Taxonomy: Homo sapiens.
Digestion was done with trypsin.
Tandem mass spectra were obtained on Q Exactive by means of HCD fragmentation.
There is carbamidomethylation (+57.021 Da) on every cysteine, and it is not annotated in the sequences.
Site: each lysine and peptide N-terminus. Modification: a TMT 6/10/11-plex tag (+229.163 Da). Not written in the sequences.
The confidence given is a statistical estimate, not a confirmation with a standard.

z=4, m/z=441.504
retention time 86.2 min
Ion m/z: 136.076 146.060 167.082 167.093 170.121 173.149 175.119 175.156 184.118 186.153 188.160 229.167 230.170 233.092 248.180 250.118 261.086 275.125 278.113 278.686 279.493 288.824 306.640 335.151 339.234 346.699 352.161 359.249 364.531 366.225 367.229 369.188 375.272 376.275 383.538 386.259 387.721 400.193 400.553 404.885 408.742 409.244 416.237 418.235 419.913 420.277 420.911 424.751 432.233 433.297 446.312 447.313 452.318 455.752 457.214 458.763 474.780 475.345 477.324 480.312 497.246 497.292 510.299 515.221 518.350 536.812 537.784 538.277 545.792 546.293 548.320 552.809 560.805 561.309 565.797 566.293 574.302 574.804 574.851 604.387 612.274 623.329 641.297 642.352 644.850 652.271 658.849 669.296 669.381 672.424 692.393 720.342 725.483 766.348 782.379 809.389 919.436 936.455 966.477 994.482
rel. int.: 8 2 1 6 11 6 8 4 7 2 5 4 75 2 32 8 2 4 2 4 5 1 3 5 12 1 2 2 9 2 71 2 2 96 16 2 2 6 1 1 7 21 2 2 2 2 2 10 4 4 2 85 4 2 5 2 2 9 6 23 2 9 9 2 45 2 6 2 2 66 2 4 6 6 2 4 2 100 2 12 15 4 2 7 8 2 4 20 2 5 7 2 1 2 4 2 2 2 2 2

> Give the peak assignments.
376.275 y1 +K
447.313 y2 +A
518.350 y3 +A
672.424 y5 +GP
642.352 y10++
367.229 b1 +H
184.118 b1++
480.312 b2 +L
692.393 b4 +PD
346.699 b4++
424.751 b5++ +R
546.293 b7++ +QD
364.531 b7+++
574.804 b8++ +G
383.538 b8+++
623.329 b9++ +P
658.849 b10++ +A
359.249 y1-NH3
416.237 b5-NH3++
537.784 b7-NH3++
565.797 b8-H2O++
566.293 b8-NH3++
339.234 a1
452.318 a2
369.188 internal PDR
400.193 internal DRQ
457.214 internal RQDG
497.246 internal PDRQ
515.221 internal DRQD
612.274 internal PDRQD
669.296 internal PDRQDG
230.170 tag ion

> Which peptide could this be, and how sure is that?
HLPDRQDGPAAK
Reliability: 99%
Also possible: -

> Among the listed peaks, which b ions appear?
b1, b2, b4, b5, b7, b8, b9 and b10.

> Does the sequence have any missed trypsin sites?
1 left uncut: after R5.

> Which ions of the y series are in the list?
y1, y2, y3, y5 and y10.